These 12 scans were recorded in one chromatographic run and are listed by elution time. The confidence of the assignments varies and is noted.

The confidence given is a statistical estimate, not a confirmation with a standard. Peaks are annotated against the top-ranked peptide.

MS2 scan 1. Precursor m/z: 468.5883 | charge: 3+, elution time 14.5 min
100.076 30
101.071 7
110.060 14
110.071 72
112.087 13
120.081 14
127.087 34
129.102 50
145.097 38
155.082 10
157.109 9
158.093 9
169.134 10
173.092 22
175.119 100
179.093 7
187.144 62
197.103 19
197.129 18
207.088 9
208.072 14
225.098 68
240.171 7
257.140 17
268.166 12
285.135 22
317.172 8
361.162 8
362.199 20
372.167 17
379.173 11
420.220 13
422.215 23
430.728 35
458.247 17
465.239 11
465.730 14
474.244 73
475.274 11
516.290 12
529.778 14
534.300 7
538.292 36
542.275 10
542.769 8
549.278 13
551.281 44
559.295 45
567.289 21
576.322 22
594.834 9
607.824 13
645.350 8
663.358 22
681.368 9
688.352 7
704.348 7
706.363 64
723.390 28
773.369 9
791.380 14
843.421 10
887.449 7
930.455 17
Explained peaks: none
Candidates, best first: no reliable match

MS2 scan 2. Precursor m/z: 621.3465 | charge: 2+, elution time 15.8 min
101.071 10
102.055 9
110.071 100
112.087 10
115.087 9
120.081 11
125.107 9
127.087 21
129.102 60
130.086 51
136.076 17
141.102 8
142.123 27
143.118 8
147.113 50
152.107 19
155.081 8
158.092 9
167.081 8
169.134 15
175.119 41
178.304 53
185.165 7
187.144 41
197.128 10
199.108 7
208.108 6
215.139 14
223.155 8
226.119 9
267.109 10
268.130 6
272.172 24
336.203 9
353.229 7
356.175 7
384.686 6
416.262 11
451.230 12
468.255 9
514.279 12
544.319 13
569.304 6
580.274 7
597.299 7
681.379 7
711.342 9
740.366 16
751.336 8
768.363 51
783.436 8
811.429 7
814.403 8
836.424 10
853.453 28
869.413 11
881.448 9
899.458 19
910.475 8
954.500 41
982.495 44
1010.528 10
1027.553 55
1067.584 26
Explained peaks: 147.113 -> y1 +K, 1027.553 -> y9, 514.279 -> y9 2+, 215.139 -> b2 +LT, 811.429 -> b7, 982.495 -> b9 +NG, 129.102 -> y1-H2O, 130.086 -> y1-NH3, 814.403 -> y7-NH3, 1010.528 -> y9-NH3, 197.128 -> b2-H2O, 187.144 -> a2, 783.436 -> a7, 954.500 -> a9, 353.229 -> internal PVR, 468.255 -> internal PVRD, 597.299 -> internal PVRDE, 711.342 -> internal PVRDEN, 102.055 -> immonium E, 112.087 -> immonium R-NH3
Candidates, best first:
* LTPVRDENGIK (0.65)
* other (0.35)

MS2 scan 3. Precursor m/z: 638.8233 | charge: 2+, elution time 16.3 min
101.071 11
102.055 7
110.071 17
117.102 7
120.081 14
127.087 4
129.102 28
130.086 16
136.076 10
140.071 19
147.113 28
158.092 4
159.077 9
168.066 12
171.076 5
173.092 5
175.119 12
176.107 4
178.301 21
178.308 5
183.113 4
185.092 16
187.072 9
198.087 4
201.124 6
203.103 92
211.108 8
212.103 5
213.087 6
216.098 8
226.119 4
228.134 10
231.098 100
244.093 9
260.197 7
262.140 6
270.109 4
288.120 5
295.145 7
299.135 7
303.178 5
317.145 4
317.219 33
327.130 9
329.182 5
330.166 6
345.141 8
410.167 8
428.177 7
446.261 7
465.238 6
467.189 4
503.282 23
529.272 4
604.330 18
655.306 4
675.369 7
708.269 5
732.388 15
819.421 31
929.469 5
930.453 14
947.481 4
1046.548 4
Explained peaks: 147.113 -> y1 +K, 675.369 -> y6, 1046.548 -> y9 +EAK[+43.0058], 231.098 -> b2 +TE, 930.453 -> b8, 129.102 -> y1-H2O, 130.086 -> y1-NH3, 201.124 -> y2-NH3, 329.182 -> y3-H2O, 330.166 -> y3-NH3, 213.087 -> b2-H2O, 203.103 -> a2, 102.055 -> immonium E
Candidates, best first:
* TEEAK[+43.0058]KAEEAK (0.35)
* other (0.65)

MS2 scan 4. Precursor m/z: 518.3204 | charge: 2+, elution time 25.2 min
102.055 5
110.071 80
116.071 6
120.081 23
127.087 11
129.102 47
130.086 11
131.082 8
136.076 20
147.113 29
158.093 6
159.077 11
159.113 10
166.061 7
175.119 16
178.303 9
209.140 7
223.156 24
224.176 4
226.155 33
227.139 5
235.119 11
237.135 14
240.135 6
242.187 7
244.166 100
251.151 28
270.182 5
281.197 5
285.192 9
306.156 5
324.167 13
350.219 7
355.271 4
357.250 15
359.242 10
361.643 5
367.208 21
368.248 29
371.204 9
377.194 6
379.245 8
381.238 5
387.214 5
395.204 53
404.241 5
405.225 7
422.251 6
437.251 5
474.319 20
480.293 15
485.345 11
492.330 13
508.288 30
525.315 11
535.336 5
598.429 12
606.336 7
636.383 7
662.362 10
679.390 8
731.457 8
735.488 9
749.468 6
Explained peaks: none
Candidates, best first: unknown

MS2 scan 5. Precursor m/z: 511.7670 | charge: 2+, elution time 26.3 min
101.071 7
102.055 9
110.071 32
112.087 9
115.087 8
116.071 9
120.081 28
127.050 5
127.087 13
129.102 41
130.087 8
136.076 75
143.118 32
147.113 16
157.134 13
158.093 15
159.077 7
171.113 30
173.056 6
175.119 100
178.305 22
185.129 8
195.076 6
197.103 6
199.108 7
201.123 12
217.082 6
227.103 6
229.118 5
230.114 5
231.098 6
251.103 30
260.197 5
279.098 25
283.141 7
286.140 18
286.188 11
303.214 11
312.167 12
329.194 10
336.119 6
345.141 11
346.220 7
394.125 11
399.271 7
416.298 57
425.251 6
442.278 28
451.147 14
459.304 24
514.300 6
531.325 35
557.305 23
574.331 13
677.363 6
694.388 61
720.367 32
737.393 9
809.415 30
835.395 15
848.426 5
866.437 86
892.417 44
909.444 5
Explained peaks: 175.119 -> y1 +R, 303.214 -> y2 +K, 416.298 -> y3 +L, 531.325 -> y4 +D, 694.388 -> y5 +Y, 809.415 -> y6 +D, 866.437 -> y7 +G, 158.093 -> y1-NH3, 286.188 -> y2-NH3, 399.271 -> y3-NH3, 514.300 -> y4-NH3, 677.363 -> y5-NH3, 129.102 -> a1, 173.056 -> internal GD, 201.123 -> internal DL-CO, 229.118 -> internal DL, 251.103 -> internal DY-CO, 279.098 -> internal DY, 336.119 -> internal GDY, 394.125 -> internal DYD, 451.147 -> internal GDYD, 112.087 -> immonium R-NH3, 136.076 -> immonium Y
Candidates, best first:
* [+43.0058]-LGDYDLKR (0.65)
* LGDYDLK[+43.0058]R (0.25)
The peaks do not settle the modification site.

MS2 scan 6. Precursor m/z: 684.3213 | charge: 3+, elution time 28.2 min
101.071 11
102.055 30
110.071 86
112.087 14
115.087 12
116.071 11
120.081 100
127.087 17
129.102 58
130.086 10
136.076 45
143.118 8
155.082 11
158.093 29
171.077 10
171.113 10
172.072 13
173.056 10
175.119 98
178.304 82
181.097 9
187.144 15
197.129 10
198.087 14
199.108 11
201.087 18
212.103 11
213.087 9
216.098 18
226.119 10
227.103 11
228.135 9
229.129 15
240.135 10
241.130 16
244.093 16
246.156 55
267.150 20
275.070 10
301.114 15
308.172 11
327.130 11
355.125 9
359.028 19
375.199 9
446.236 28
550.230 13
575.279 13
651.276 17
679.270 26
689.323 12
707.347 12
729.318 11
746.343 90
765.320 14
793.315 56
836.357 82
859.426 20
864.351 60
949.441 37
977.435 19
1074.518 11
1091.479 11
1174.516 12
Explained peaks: 175.119 -> y1 +R, 246.156 -> y2 +A, 375.199 -> y3 +E, 446.236 -> y4 +A, 575.279 -> y5 +E, 689.323 -> y6 +N, 746.343 -> y7 +G, 859.426 -> y8 +L, 1074.518 -> y10 +NT, 550.230 -> b4, 679.270 -> b5 +E, 793.315 -> b6 +N, 864.351 -> b7 +A, 977.435 -> b8 +L, 1091.479 -> b9 +N, 158.093 -> y1-NH3, 229.129 -> y2-NH3, 729.318 -> y7-NH3, 241.130 -> b2-NH3, 1174.516 -> b10-H2O, 651.276 -> a5, 765.320 -> a6, 836.357 -> a7, 949.441 -> a8, 301.114 -> internal GNE, 102.055 -> immonium E, 112.087 -> immonium R-NH3
Candidates, best first:
* TREM[+31.9898]ENALNTLGNEAEAR (0.85)
* other (0.15)

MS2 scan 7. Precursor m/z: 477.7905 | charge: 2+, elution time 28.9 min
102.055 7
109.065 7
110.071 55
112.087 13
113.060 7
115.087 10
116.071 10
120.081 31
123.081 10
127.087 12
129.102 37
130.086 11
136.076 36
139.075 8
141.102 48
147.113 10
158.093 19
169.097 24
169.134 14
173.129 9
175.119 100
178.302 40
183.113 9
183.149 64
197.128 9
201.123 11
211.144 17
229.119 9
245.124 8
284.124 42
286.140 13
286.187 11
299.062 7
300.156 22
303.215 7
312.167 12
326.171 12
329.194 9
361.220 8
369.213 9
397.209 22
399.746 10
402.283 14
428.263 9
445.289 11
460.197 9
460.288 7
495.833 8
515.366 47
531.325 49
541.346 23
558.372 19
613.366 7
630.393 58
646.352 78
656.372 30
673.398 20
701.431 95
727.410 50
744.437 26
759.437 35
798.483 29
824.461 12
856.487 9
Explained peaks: 175.119 -> y1 +R, 445.289 -> y3 +VK[+43.0058], 558.372 -> y4 +L, 673.398 -> y5 +D, 744.437 -> y6 +A, 211.144 -> b2 +LP, 397.209 -> b4 +AD, 158.093 -> y1-NH3, 329.194 -> y2-NH3, 428.263 -> y3-NH3, 541.346 -> y4-NH3, 656.372 -> y5-NH3, 727.410 -> y6-NH3, 824.461 -> y7-NH3, 183.149 -> a2, 369.213 -> a4, 284.124 -> internal PAD, 300.156 -> internal ADL, 112.087 -> immonium R-NH3
Candidates, best first:
* LPADLVK[+43.0058]R (0.50)
* [+43.0058]-LPADLVKR (0.30)
* other (0.20)
The peaks do not settle the modification site.

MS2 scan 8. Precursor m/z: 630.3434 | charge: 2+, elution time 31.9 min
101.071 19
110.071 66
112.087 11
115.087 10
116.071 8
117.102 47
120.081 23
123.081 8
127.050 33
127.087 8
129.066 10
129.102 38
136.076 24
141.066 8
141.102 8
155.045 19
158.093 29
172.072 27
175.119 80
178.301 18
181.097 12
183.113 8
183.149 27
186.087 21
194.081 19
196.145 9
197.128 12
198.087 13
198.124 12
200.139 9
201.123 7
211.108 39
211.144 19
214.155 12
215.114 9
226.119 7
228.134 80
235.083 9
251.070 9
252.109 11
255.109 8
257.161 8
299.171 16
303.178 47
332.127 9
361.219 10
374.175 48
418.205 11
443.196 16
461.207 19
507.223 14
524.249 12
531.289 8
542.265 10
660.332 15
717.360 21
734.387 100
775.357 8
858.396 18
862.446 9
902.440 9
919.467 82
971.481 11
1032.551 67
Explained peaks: 175.119 -> y1 +R, 361.219 -> y3 +SV, 524.249 -> y4 +M[+31.9898], 734.387 -> y6 +PI, 862.446 -> y7 +Q, 919.467 -> y8 +G, 1032.551 -> y9 +I, 228.134 -> b2 +VQ, 158.093 -> y1-NH3, 257.161 -> y2-NH3, 507.223 -> y4-NH3, 717.360 -> y6-NH3, 902.440 -> y8-NH3, 211.108 -> b2-NH3, 200.139 -> a2, 183.149 -> internal PI-CO, 186.087 -> internal GQ, 198.124 -> internal QP-CO, 211.144 -> internal PI, 226.119 -> internal QP, 251.070 -> internal M[+31.9898]S, 299.171 -> internal QIG, 374.175 -> internal PIM[+31.9898], 461.207 -> internal PIM[+31.9898]S, 101.071 -> immonium Q, 112.087 -> immonium R-NH3
Candidates, best first:
* VQIGQPIM[+31.9898]SVR (0.90)

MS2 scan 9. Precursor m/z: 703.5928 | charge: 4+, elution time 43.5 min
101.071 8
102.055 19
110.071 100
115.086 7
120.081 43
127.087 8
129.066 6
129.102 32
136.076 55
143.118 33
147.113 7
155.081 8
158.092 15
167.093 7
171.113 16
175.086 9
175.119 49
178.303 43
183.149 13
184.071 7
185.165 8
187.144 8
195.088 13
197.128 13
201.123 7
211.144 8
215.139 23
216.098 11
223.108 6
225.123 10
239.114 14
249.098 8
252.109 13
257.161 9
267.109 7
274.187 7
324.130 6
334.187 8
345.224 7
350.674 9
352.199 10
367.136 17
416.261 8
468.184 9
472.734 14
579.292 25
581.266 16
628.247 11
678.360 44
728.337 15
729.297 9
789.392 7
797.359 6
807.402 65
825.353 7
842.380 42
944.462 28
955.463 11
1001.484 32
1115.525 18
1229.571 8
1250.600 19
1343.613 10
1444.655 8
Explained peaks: 175.119 -> y1 +R, 274.187 -> y2 +V, 345.224 -> y3 +A, 416.261 -> y4 +A, 579.292 -> y5 +M[+31.9898], 678.360 -> y6 +V, 807.402 -> y7 +E, 944.462 -> y8 +H, 472.734 -> y8 2+, 1001.484 -> y9 +G, 1115.525 -> y10 +N, 1229.571 -> y11 +N, 1343.613 -> y12 +N, 1444.655 -> y13 +T, 215.139 -> b2 +LT, 352.199 -> b3 +H, 581.266 -> b5 +ND, 728.337 -> b6 +F, 842.380 -> b7 +N, 955.463 -> b8 +I, 158.092 -> y1-NH3, 257.161 -> y2-NH3, 789.392 -> y7-H2O, 197.128 -> b2-H2O, 334.187 -> b3-H2O, 825.353 -> b7-NH3, 187.144 -> a2, 143.118 -> internal IG-CO, 167.093 -> internal GH-CO, 171.113 -> internal IG, 195.088 -> internal GH, 216.098 -> internal TN, 239.114 -> internal TH, 249.098 -> internal HE-H2O, 252.109 -> internal HN, 267.109 -> internal HE, 324.130 -> internal GHE, 367.136 -> internal HND, 468.184 -> internal THND, 102.055 -> immonium E, 110.071 -> immonium H, 120.081 -> immonium F
Candidates, best first:
* LTHNDFNIEIGITNNNGHEVM[+31.9898]AAVR (0.90)

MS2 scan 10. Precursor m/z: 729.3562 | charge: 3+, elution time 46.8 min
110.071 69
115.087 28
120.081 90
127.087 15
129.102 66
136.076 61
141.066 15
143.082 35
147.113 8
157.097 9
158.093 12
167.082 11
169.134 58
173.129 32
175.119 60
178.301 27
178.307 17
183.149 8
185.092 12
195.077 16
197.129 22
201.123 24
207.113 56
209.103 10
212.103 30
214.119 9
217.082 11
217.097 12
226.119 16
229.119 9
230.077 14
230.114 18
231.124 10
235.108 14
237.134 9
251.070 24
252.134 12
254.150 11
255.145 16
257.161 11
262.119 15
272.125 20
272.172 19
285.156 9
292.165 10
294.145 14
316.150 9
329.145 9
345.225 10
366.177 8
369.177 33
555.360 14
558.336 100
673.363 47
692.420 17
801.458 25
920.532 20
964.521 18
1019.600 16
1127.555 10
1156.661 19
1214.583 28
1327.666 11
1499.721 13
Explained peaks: 175.119 -> y1 +R, 345.225 -> y3 +AV, 558.336 -> y6 +GGV, 673.363 -> y7 +D, 801.458 -> y8 +K, 964.521 -> y9 +Y, 1127.555 -> y10 +M[+31.9898], 1214.583 -> y11 +S, 1327.666 -> y12 +I, 1499.721 -> y14 +GD, 143.082 -> b2 +AA, 230.114 -> b3 +S, 158.093 -> y1-NH3, 257.161 -> y2-NH3, 212.103 -> b3-H2O, 115.087 -> a2, 129.102 -> internal VG-CO, 157.097 -> internal VG, 169.134 -> internal PV-CO, 173.129 -> internal IS-CO, 197.129 -> internal PV, 201.123 -> internal IS, 207.113 -> internal SF-CO, 214.119 -> internal GGV, 217.097 -> internal SF-H2O, 229.119 -> internal DI, 230.077 -> internal DGG, 235.108 -> internal SF, 251.070 -> internal SM[+31.9898], 254.150 -> internal PVG, 262.119 -> internal FN, 272.125 -> internal VGD, 285.156 -> internal GGVA, 292.165 -> internal YK, 316.150 -> internal DIS, 329.145 -> internal DGGV, 369.177 -> internal PVGD, 120.081 -> immonium F, 136.076 -> immonium Y
Candidates, best first:
* AASFNPVGDISM[+31.9898]YKDGGVAVR (0.90)

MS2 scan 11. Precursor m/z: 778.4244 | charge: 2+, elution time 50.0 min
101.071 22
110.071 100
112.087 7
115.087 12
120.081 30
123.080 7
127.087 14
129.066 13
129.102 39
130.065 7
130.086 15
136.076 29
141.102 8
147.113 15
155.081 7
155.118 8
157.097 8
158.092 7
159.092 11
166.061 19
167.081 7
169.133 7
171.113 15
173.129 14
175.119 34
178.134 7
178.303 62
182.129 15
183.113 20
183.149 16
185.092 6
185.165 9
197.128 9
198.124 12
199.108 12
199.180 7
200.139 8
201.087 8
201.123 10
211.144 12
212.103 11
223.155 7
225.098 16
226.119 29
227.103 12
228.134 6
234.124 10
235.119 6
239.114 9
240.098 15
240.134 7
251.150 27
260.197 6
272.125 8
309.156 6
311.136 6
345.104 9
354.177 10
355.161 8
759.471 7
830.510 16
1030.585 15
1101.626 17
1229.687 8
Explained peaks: 175.119 -> y1 +R, 759.471 -> y7, 830.510 -> y8 +A, 1030.585 -> y10 +AE, 1101.626 -> y11 +A, 1229.687 -> y12 +Q, 199.108 -> b2 +TP, 158.092 -> y1-NH3, 309.156 -> b3-H2O, 171.113 -> a2, 101.071 -> immonium Q, 112.087 -> immonium R-NH3
Candidates, best first:
* TPQQAAEATVLALSR (0.90)

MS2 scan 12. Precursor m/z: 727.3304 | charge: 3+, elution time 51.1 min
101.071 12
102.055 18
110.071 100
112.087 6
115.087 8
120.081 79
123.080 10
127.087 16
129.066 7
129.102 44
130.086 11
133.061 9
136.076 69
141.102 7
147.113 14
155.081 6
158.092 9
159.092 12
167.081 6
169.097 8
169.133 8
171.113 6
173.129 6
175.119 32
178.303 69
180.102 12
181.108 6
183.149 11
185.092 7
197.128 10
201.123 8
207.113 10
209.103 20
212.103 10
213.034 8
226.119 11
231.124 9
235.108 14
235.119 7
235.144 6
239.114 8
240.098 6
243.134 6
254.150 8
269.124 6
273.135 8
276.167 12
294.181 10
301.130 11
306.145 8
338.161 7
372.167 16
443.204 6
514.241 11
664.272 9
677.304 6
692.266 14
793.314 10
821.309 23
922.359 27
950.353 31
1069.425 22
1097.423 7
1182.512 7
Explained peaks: 147.113 -> y1 +K, 294.181 -> y2 +F, 692.266 -> b5, 821.309 -> b6 +E, 950.353 -> b7 +E, 1097.423 -> b8 +F, 129.102 -> y1-H2O, 130.086 -> y1-NH3, 269.124 -> b2-NH3, 102.055 -> a1, 664.272 -> a5, 793.314 -> a6, 922.359 -> a7, 1069.425 -> a8, 306.145 -> internal YAA, 372.167 -> internal AYH, 443.204 -> internal AAYH, 110.071 -> immonium H, 112.087 -> immonium R-NH3, 120.081 -> immonium F, 136.076 -> immonium Y
Candidates, best first:
* ERM[+31.9898]NEEEFIYAAYHAFK (0.35)
* other (0.65)

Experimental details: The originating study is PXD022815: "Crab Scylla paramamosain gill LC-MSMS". The sample was obtained from Scylla paramamosain. The proteins were cleaved with trypsin. The peptide ions were fragmented by HCD; the mass spectrometer was Orbitrap Fusion Lumos.